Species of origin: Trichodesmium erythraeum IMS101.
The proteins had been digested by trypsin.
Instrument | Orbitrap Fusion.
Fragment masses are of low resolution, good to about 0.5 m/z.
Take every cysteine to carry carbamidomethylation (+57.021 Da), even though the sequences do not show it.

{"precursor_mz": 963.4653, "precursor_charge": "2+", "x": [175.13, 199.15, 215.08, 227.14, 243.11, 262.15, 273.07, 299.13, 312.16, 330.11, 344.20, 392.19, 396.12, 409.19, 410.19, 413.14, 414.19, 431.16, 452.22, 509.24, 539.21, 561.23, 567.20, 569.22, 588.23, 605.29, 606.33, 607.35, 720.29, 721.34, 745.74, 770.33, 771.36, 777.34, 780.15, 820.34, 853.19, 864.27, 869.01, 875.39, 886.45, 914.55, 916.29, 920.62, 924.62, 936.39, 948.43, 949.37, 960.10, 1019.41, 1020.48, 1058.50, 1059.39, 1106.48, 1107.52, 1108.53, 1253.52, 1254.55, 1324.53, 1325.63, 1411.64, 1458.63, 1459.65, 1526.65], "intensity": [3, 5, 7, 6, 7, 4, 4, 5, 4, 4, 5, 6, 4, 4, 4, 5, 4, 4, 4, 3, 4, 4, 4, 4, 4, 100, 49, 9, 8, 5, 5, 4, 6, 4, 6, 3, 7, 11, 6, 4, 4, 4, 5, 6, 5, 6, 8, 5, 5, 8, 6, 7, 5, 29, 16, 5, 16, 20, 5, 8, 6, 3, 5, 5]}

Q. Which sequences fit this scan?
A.
1. LESANSAFSAEVDPVFSR - 99%

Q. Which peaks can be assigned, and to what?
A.
y1 175.13
y2 262.15
y3 409.19
y5 605.29
y6 720.29
y8 948.43
y9 1019.41
y10 1106.48
y11 1253.52
y12 1324.53
y13 1411.64
b2 243.11
b3 330.11
b8 820.34
y3-17 392.19
y5-17 588.23
b3-18 312.16
a2 215.08
y5 isotope 606.33
y8 isotope 949.37
y9 isotope 1020.48

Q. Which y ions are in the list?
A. y1, y2, y3, y5, y6, y8, y9, y10, y11, y12 and y13.

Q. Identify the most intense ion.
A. Identity of m/z 605.29: y5 - the last 5 residues (PVFSR), charge 1+.

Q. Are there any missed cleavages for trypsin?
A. Zero missed sites.

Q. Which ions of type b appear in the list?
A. b2, b3 and b8.